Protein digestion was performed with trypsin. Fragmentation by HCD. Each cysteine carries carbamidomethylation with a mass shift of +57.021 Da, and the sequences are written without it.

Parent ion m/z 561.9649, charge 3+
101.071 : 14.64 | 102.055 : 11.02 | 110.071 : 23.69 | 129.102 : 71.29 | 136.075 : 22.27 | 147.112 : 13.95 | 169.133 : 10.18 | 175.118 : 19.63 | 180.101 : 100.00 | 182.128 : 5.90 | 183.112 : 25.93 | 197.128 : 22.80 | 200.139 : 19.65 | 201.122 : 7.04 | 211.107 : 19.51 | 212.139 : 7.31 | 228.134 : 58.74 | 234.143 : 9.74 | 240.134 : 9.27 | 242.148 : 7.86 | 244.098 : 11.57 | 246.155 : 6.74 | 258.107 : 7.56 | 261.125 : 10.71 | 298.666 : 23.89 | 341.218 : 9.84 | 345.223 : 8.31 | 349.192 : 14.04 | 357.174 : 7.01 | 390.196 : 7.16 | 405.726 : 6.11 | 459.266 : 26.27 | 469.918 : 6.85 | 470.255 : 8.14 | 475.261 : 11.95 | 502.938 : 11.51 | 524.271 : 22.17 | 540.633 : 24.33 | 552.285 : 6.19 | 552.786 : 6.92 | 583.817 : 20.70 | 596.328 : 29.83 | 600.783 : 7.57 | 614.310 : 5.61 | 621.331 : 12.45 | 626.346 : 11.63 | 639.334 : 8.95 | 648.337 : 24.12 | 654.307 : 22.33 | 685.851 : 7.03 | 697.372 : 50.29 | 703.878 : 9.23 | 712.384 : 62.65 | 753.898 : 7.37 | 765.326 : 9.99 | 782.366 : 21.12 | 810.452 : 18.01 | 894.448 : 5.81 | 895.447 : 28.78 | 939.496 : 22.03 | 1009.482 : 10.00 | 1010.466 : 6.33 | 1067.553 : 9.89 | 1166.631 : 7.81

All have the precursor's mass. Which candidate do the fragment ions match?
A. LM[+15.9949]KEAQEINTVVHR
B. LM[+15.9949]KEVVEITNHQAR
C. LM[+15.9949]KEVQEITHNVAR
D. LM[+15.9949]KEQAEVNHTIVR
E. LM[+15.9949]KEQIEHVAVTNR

The peptide is LM[+15.9949]KEVQEITHNVAR (C). The b and y ions that match come to 6 for A, 8 for B, 17 for C, 6 for D and 6 for E.

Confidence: 99%
Peak annotations: 175.12 -> y1, 246.16 -> y2, 345.22 -> y3, 459.27 -> y4, 596.33 -> y5, 298.67 -> y5^2, 697.37 -> y6, 349.19 -> y6^2, 810.45 -> y7, 939.50 -> y8, 470.26 -> y8^2, 1067.55 -> y9, 1166.63 -> y10, 583.82 -> y10^2, 648.34 -> y11^2, 712.38 -> y12^2, 475.26 -> y12^3, 524.27 -> y13^3, 261.13 -> b2, 639.33 -> y11-H2O^2, 703.88 -> y12-NH3^2, 197.13 -> b2-CH4SO, 540.63 -> precursor-CH4SO^3, 357.17 -> int. EVQ, 101.07 -> immonium Q, 102.06 -> immonium E, 110.07 -> immonium H